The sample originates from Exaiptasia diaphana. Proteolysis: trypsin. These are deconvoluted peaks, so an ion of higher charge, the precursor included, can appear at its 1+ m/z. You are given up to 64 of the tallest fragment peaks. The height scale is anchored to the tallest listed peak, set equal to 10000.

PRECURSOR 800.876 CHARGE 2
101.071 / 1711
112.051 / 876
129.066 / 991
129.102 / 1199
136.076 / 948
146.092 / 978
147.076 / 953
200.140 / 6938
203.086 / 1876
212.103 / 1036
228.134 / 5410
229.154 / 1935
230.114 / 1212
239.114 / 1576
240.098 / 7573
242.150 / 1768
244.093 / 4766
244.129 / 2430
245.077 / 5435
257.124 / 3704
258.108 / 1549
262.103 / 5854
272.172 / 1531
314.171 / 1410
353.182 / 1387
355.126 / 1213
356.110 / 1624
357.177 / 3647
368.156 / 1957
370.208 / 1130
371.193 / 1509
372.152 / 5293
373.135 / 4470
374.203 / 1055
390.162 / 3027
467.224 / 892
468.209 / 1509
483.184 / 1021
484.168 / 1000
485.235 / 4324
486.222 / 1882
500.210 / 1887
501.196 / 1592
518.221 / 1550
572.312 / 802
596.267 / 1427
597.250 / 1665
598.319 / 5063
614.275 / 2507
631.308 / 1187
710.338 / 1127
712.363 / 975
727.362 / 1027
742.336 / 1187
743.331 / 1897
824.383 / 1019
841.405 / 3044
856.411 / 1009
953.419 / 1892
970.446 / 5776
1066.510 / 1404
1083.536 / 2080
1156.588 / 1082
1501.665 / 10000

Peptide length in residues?
It contains 13 residues.

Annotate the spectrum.
mz,ion
262.10,y2 +QD
390.16,y3 +Q
518.22,y4 +Q
631.31,y5 +L
228.13,b2 +NI
357.18,b3 +E
485.24,b4 +Q
598.32,b5 +L
712.36,b6 +N
841.41,b7 +E
970.45,b8 +E
1083.54,b9 +L
244.09,y2-H2O
245.08,y2-NH3
372.15,y3-H2O
373.14,y3-NH3
500.21,y4-H2O
501.20,y4-NH3
614.28,y5-NH3
742.34,y6-H2O
467.22,b4-H2O
468.21,b4-NH3
824.38,b7-NH3
953.42,b8-NH3
1066.51,b9-NH3
200.14,a2
230.11,int(EQ-CO)
240.10,int(EQ-H2O)
242.15,int(QL)
257.12,int(QQ)
258.11,int(EQ)
353.18,int(IEQ-H2O)
370.21,int(LQQ)
371.19,int(IEQ)
486.22,int(LNEE)
101.07,Imm-Q

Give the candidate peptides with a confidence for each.
NIEQLNEELQQQD 99%

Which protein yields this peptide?
Myosin heavy chain (A0A913XA98), residues 960 to 972 (other genes whose proteins hold it: 1).